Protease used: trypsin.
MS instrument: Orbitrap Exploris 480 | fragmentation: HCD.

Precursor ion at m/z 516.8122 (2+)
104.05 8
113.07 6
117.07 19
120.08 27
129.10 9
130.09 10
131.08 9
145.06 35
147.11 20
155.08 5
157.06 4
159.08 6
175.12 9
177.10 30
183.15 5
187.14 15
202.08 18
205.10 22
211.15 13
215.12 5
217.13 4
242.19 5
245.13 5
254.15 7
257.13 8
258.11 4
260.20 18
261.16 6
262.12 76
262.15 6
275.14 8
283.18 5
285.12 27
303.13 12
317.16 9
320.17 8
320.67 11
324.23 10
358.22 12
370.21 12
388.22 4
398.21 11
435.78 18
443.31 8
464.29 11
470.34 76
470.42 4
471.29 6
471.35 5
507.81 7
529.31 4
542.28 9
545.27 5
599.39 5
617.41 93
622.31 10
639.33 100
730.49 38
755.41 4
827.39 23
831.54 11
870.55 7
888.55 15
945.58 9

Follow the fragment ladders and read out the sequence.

Precursor (2+) at m/z 516.8122: neutral mass 1031.610 Da.

Take water plus a proton (19.018) as the start and read the y series from the C-terminus:
y1 147.11: +128.09 = K
y2 260.20: +113.09 = L/I
y4 470.34: +210.14 = possibly L/I + P (order not shown)
y5 617.41: +147.07 = F
y6 730.49: +113.08 = L/I
y7 831.54: +101.05 = T
y8 888.55: +57.01 = G
y9 945.58: +57.03 = G
From the last y ion to the whole peptide (MH+): 87.04 = S

b ions: N-terminus first, starting mass one proton (1.007):
b2 145.06: +144.05 = possibly G + S (order not shown)
b3 202.08: +57.02 = G
b4 303.13: +101.05 = T

From these steps alone: SGGTLF[210.14 Da]LK. L = Leu or Ile.

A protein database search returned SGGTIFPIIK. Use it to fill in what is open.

PI weighs 210.137, for the gap of 210.14.
Whole peptide: calculated 1031.602 Da, measured 1031.610.

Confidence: confident, 99%
Peak assignments: y1 147.11, y2 260.20, y4 470.34, y5 617.41, y6 730.49, y7 831.54, y8 888.55, y9 945.58, b2 145.06, b3 202.08, b4 303.13, y1-18 129.10, y1-17 130.09, y2-18 242.19, y8-18 870.55, y8-18(2+) 435.78, y9-18(2+) 464.29, b4-18 285.12, b5-18 398.21, b6-18 545.27, b8-18 755.41, a2 117.07, a4 275.14, precursor-18(2+) 507.81, int. GT-28 131.08, int. GT 159.08, int. PI-28 183.15, int. PI 211.15, int. FP-28 217.13, int. FP 245.13, int. PII 324.23, int. IFP 358.22, Imm-F 120.08
Probable second peptide in the scan: GFGMPGYFR, charge 2, m/z 516.25; its peaks: y1 175.12, b2 205.10, b3 262.12, y4 542.28, y5 639.33, y7 827.39